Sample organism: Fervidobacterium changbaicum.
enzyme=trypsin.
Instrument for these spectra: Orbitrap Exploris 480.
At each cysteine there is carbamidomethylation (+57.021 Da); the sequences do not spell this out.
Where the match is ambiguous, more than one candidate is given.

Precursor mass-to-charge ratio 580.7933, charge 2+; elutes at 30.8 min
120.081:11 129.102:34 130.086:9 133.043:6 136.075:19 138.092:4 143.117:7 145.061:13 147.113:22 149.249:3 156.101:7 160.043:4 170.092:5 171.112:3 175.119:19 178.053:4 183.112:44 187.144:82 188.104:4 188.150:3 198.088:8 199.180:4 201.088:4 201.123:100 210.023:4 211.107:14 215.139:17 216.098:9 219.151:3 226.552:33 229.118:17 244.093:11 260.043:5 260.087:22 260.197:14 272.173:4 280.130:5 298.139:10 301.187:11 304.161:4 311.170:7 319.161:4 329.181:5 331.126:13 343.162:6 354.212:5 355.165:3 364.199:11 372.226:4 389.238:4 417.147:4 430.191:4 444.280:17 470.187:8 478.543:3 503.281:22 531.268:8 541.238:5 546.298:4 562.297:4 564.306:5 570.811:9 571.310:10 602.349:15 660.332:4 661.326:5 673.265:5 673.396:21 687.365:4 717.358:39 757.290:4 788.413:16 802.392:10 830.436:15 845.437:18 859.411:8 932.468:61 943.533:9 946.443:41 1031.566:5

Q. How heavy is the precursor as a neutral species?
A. With 1.00728 as the proton mass, (m/z − 1.00728) × 2 = 1159.572 Da.

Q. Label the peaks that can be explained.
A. 147.113 is y1; 260.197 is y2; 389.238 is y3; 503.281 is y4; 602.349 is y5; 788.413 is y7; 845.437 is y8; 932.468 is y9; 229.118 is b2; 129.102 is y1-H2O; 130.086 is y1-NH3; 211.107 is b2-H2O; 298.139 is b3-H2O; 470.187 is b5-H2O; 201.123 is a2; 244.093 is internal-GDA; 260.087 is internal-SGD; 331.126 is internal-SGDA; 343.162 is internal-VNE

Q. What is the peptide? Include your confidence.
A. EVSGDAVNEIK
Estimated confidence: 99%